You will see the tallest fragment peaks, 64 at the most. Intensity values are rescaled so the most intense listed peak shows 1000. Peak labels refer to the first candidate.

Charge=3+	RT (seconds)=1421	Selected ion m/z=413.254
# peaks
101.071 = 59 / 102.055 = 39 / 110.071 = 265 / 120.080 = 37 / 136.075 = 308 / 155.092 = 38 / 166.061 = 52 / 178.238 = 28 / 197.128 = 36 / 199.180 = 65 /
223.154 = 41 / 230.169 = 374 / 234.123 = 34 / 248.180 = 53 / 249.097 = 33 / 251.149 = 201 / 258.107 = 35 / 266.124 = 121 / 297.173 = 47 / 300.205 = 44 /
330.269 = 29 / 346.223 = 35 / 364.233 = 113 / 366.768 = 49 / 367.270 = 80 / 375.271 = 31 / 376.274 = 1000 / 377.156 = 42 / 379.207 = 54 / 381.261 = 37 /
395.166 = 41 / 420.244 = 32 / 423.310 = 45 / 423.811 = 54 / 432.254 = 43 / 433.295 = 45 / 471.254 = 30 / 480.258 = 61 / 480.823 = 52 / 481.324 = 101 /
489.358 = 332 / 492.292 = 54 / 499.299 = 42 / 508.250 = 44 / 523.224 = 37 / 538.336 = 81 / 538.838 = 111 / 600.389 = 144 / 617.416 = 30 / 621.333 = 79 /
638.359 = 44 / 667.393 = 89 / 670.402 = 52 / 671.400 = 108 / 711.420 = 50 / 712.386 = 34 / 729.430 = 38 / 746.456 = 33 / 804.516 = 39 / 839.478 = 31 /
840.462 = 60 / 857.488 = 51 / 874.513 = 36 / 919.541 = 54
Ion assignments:
| m/z | ion |
|---|---|
| 101.071 | imm Q |
| 102.055 | imm E |
| 110.071 | imm H |
| 199.180 | a2 |
| 223.154 | internal LH-CO |
| 230.169 | intact tag |
| 251.149 | internal LH |
| 258.107 | internal QE |
| 266.124 | internal HQ |
| 346.223 | b3-H2O |
| 364.233 | b3 |
| 376.274 | y1 |
| 377.156 | internal HQE-H2O |
| 379.207 | internal LHQ |
| 395.166 | internal HQE |
| 489.358 | y2 |
| 492.292 | b4 |
| 508.250 | internal LHQE |
| 523.224 | internal HQEQ |
| 600.389 | y3-NH3 |
| 617.416 | y3 |
| 621.333 | b5 |
| 729.430 | y4-NH3 |
| 746.456 | y4 |
| 857.488 | y5-NH3 |
| 874.513 | y5 |
Suggested sequence: LLHQEQLK[TMT6plex] - 0.95
Modified residues: a TMT 6/10/11-plex tag on K8
Calculated monoisotopic mass: 1236.7393 Da
Intensity explained: 61%
Protein match: 3-hydroxyanthranilate 3,4-dioxygenase (HAAO, A0ABI7XLV2)
Taxon: Felis catus
Neutral mass: 1236.740 Da

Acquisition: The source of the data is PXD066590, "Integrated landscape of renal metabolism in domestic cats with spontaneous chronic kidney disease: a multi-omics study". This one is from Felis catus. Sample conditions: material: kidney cortex. enzyme=trypsin. MS/MS acquired on Orbitrap Fusion Lumos.